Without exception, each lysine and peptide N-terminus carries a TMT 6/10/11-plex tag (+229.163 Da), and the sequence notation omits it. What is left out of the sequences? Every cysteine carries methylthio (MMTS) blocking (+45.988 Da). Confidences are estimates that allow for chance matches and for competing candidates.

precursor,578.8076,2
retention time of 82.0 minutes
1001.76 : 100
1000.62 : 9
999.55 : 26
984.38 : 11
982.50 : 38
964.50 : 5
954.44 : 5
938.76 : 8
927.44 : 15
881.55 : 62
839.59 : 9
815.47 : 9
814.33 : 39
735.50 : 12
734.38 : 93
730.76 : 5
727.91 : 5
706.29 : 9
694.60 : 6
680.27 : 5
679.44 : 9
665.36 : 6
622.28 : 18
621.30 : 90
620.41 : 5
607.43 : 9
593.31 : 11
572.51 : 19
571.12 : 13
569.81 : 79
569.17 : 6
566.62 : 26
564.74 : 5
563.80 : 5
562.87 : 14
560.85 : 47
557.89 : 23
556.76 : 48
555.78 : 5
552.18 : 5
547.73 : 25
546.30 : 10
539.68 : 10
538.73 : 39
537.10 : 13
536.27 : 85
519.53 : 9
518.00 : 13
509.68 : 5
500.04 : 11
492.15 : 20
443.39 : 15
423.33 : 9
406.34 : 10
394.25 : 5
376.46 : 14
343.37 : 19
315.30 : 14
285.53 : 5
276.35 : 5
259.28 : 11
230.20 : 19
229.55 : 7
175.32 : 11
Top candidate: LCEIFTR - almost certain
Modified residues: only the fixed ones
Elemental formula: C48[13C]4H86N11[15N]O13S2
Calculated mass: 1155.5983 Da
Precursor mass error: +2.0 ppm
Intensity explained: 49%
Bond coverage: 6 of 6
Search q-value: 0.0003
Precursor neutral mass: 1155.601 Da
Stretches of unproven order: none
Ions assigned:
1001.76 : 100 "n/a"
1000.62 : 9 "n/a"
999.55 : 26 "n/a"
984.38 : 11 "n/a"
982.50 : 38 "b6"
964.50 : 5 "b6-H2O"
954.44 : 5 "a6"
938.76 : 8 "n/a"
927.44 : 15 "n/a"
881.55 : 62 "b5"
839.59 : 9 "n/a"
815.47 : 9 "y6 isotope"
814.33 : 39 "y6"
735.50 : 12 "b4 isotope"
734.38 : 93 "b4"
730.76 : 5 "n/a"
727.91 : 5 "n/a"
706.29 : 9 "n/a"
694.60 : 6 "n/a"
680.27 : 5 "n/a"
679.44 : 9 "n/a"
665.36 : 6 "y5"
622.28 : 18 "b3 isotope"
621.30 : 90 "b3"
620.41 : 5 "n/a"
607.43 : 9 "n/a"
593.31 : 11 "a3"
572.51 : 19 "n/a"
571.12 : 13 "n/a"
569.81 : 79 "parent-H2O²⁺"
569.17 : 6 "n/a"
566.62 : 26 "n/a"
564.74 : 5 "n/a"
563.80 : 5 "n/a"
562.87 : 14 "n/a"
560.85 : 47 "n/a"
557.89 : 23 "n/a"
556.76 : 48 "n/a"
555.78 : 5 "n/a"
552.18 : 5 "n/a"
547.73 : 25 "n/a"
546.30 : 10 "n/a"
539.68 : 10 "n/a"
538.73 : 39 "n/a"
537.10 : 13 "y4 isotope"
536.27 : 85 "y4"
519.53 : 9 "n/a"
518.00 : 13 "n/a"
509.68 : 5 "n/a"
500.04 : 11 "n/a"
492.15 : 20 "b2"
443.39 : 15 "n/a"
423.33 : 9 "y3"
406.34 : 10 "n/a"
394.25 : 5 "n/a"
376.46 : 14 "n/a"
343.37 : 19 "b1"
315.30 : 14 "a1"
285.53 : 5 "n/a"
276.35 : 5 "y2"
259.28 : 11 "n/a"
230.20 : 19 "n/a"
229.55 : 7 "n/a"
175.32 : 11 "n/a"

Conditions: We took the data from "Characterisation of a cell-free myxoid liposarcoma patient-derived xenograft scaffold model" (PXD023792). Sample species: Homo sapiens. Experimental condition: material: decellularised tumour scaffold; clinical group: myxoid liposarcoma. The digestion used trypsin. These are CID spectra acquired on Orbitrap Fusion. Fragment masses are of low resolution, good to about 0.5 m/z.